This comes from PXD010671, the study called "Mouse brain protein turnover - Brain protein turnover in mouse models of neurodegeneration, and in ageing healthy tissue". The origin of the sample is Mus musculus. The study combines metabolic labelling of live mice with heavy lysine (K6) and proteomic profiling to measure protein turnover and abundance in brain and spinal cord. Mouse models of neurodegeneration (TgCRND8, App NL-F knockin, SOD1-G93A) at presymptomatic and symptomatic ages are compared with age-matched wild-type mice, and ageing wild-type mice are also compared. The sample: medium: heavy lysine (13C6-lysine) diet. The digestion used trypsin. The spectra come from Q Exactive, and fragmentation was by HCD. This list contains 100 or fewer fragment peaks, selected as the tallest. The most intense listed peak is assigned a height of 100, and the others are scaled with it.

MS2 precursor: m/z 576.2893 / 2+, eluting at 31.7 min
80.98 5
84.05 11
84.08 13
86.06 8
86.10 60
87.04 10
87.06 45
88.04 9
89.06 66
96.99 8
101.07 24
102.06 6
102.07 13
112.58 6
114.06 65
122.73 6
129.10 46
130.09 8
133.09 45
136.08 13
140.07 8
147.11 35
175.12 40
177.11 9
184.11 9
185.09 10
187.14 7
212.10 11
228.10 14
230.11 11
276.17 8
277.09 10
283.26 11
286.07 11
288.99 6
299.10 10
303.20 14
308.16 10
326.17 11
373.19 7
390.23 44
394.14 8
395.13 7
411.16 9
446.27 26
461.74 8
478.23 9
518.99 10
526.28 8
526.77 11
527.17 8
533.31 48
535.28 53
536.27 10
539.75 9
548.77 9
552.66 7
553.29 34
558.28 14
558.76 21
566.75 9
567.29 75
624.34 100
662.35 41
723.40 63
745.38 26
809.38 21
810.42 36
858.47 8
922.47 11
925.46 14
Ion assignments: y(1) +R 175.12 | y(2) +T 276.17 | y(4) +GI 446.27 | y(5) +S 533.31 | y(6) +E 662.35 | y(7) +M(+15.99) 809.38 | y(8) +L 922.47 | y(8)++ 461.74 | b(2) +QT 230.11 | y(7)-CH4SO 745.38 | y(8)-CH4SO 858.47 | b(2)-H2O 212.10 | b(3)-NH3 326.17 | a(1) 101.07 | parent-H2O++ 567.29 | immonium E-H2O 84.05 | immonium L/I 86.10 | immonium E 102.06
Proposed peptide: QTLM(+15.99)ESGITR, 99%
Formula: C46H82N14O18S
Calculated monoisotopic mass: 1150.5652 Da
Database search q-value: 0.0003
Organism: Mus musculus
Neutral mass: 1150.564 Da
Residues the ladder does not order: Q1-T2, G7-I8